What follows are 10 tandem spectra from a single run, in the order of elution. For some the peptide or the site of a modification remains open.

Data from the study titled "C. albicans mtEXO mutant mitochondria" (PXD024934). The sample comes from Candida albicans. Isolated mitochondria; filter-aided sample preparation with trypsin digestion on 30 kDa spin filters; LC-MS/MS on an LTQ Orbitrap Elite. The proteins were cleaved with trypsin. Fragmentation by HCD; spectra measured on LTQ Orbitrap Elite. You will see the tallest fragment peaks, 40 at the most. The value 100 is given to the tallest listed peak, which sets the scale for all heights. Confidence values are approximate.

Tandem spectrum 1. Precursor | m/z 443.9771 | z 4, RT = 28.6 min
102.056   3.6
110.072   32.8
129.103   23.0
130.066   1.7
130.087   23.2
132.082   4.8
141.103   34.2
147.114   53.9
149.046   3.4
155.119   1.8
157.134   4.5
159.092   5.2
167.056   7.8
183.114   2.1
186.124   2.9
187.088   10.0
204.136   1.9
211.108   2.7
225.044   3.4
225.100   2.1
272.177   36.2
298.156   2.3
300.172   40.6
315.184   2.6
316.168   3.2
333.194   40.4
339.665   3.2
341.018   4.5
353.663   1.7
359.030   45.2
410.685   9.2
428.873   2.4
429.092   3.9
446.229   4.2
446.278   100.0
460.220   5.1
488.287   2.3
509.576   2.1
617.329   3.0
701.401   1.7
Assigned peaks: none
Possible peptides: unassigned

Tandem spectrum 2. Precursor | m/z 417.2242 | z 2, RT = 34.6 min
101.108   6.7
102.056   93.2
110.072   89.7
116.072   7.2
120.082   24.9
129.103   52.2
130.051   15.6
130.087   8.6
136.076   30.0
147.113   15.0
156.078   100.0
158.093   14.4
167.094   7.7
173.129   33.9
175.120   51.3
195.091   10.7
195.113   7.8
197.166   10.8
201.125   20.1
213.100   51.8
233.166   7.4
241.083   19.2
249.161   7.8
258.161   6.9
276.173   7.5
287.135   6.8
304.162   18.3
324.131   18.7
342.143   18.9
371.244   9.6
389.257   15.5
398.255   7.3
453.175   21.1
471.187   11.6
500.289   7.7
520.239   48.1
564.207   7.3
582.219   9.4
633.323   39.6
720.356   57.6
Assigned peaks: 175.12 -> y1+, 304.16 -> y2+, 520.24 -> y4+, 633.32 -> y5+, 720.36 -> y6+, 201.13 -> b2+, 158.09 -> y1-NH3+, 287.14 -> y2-NH3+, 173.13 -> a2+, 102.06 -> imm(E)
Possible peptides:
  LSISEER (prob. 0.90)
Elemental formula: C34H60N10O14
Calculated monoisotopic mass: 832.4290 Da
Precursor error: +5.8 ppm
Cleavages seen: 5 of 6

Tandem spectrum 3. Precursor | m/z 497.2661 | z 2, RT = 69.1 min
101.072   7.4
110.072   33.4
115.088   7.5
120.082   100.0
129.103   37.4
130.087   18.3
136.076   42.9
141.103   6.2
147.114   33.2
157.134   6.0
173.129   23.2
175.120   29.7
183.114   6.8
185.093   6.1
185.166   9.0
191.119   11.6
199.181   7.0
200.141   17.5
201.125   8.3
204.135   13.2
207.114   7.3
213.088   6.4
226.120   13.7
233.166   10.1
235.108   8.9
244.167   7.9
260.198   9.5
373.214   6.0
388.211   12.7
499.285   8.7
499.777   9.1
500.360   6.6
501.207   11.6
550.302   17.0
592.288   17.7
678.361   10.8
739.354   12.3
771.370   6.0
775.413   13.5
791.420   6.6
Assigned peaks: 175.12 -> y1+, 550.30 -> y4+, 678.36 -> y5+, 775.41 -> y6+, 388.21 -> y6++, 191.12 -> a2+, 101.07 -> imm(Q), 120.08 -> imm(F)
Possible peptides:
  FAPQFIDR (prob. 0.75)

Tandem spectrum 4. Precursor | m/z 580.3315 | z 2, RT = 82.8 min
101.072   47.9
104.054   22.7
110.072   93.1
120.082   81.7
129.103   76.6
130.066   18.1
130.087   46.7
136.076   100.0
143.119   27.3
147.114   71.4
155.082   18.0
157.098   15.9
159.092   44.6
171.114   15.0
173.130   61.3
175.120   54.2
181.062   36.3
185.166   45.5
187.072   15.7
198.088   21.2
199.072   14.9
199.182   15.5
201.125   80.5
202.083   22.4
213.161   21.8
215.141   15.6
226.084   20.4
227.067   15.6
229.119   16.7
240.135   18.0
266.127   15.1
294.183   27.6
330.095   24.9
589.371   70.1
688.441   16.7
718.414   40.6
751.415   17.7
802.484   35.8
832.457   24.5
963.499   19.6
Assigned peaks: none
Possible peptides: unidentified

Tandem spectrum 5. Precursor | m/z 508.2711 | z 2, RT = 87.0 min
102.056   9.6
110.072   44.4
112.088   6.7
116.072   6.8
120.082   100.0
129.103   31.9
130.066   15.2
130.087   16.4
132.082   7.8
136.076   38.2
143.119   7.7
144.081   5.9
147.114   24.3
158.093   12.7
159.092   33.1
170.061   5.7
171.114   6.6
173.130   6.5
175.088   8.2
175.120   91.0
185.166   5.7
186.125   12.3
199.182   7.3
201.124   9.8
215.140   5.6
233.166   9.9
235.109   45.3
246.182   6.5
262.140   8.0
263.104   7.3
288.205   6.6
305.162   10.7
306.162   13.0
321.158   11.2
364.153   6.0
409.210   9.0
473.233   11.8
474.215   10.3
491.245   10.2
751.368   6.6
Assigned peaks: none
Possible peptides: unidentified

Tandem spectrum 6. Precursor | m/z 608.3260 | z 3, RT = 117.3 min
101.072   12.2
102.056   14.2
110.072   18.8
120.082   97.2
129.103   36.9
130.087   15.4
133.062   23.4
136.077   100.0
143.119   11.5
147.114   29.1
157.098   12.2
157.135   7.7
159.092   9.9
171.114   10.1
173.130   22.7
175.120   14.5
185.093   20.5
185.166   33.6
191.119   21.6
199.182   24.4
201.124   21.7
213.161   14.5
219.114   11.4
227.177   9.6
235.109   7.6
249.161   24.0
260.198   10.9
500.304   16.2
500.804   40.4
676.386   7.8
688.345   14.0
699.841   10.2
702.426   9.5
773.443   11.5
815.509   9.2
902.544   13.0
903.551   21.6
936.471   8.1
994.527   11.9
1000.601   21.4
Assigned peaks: 147.11 -> y1+, 227.18 -> b2+, 688.35 -> b13++, 129.10 -> y1-H2O+, 130.09 -> y1-NH3+, 199.18 -> a2+, 101.07 -> imm(Q), 102.06 -> imm(E)
Possible peptides:
  LISSLNSSKGMQETLSK (prob. 0.45)

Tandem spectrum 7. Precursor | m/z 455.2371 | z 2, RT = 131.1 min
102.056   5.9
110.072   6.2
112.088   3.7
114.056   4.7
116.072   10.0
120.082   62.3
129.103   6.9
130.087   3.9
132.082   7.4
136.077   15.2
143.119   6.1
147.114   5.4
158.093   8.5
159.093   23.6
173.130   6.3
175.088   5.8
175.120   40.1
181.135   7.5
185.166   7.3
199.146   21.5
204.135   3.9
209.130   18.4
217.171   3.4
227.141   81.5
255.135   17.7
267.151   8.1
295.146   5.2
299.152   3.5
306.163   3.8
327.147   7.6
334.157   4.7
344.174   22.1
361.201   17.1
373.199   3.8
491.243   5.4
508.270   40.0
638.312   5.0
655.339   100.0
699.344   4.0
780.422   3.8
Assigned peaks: none
Possible peptides: unidentified

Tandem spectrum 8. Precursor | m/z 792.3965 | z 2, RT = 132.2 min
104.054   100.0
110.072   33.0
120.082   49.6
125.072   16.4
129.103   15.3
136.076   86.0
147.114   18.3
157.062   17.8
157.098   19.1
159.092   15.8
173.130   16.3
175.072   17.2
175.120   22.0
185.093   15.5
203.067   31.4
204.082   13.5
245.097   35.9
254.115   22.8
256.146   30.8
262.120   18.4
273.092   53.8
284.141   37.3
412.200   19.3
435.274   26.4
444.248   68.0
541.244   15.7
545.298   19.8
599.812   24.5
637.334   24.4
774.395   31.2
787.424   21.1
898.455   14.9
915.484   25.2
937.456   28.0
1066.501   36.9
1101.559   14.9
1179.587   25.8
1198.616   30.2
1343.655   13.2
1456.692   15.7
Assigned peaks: none
Possible peptides: unknown
Several fragments fit a peptide of similar m/z: SDMPSSYFNYIEYHSDFIR/3 at m/z 791.02, with 175.12 -> y1+, 203.07 -> b2+, 435.27 -> y3+, 637.33 -> y5+, 937.46 -> y7+, 1066.50 -> y8+, 1179.59 -> y9+, 1456.69 -> y11+

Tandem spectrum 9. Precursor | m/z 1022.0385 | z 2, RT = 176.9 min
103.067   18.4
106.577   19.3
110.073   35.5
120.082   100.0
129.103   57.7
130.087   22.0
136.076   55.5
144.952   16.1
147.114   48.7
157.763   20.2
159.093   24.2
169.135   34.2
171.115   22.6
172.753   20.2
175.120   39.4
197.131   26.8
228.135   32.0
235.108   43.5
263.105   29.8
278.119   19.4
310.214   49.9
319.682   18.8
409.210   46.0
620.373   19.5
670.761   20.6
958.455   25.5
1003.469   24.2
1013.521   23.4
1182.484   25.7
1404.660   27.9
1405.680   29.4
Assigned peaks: none
Possible peptides: no confident match

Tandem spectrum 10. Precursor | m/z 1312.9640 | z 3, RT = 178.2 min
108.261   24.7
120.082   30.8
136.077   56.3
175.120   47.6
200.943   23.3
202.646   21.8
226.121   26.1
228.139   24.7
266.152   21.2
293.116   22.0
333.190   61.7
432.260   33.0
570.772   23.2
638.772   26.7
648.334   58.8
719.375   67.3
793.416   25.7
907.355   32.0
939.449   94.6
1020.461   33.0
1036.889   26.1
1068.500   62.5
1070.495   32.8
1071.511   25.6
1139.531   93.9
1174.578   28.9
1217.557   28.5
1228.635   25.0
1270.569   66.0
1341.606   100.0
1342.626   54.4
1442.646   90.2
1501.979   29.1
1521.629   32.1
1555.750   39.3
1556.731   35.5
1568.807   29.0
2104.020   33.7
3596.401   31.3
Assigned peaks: none
Possible peptides: not identified